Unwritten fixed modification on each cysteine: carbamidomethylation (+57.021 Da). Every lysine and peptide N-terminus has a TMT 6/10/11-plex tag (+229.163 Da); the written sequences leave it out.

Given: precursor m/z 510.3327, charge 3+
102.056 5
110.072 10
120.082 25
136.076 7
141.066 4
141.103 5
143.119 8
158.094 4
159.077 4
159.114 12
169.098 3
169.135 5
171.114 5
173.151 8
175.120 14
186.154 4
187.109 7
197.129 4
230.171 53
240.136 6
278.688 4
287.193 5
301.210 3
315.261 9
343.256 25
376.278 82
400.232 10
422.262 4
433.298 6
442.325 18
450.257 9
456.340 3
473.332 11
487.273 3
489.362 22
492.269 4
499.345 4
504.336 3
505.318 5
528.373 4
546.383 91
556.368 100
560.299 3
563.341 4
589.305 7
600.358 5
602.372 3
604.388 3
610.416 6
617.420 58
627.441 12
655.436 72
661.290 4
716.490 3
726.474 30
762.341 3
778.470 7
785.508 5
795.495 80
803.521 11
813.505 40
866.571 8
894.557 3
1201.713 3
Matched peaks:
376.278  y1 +K
489.362  y2 +L
546.383  y3 +G
617.420  y4 +A
716.490  y5 +V
803.521  y6 +S
343.256  b1 +I
442.325  b2 +V
556.368  b3 +N
655.436  b4 +V
726.474  b5 +A
813.505  b6 +S
785.508  y6-H2O
795.495  b6-H2O
894.557  b7-H2O
315.261  a1
528.373  a3
627.441  a4
504.336  precursor-H2O+++
141.066  int AS-H2O
143.119  int VA-CO
159.077  int AS
159.114  int SV-CO
169.098  int SV-H2O
171.114  int VA
187.109  int SV
230.171  tag ion
Best hit: IVNVASVAGLK
Posterior probability: 99%
Error: +0.6 ppm
Share of listed intensity explained: 77%
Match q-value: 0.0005
Protein match: SDR family oxidoreductase (H16_A1325, Q0KC06)
Residues: 151-161
Stretches of unproven order: none

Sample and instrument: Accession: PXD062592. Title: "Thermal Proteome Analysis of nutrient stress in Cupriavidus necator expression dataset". Sample origin: Cupriavidus necator H16. Experimental condition: strain: H16; material: cells. The enzyme used for digestion was trypsin. Data acquired on Q Exactive. These are deconvoluted peaks, so an ion of higher charge, the precursor included, can appear at its 1+ m/z.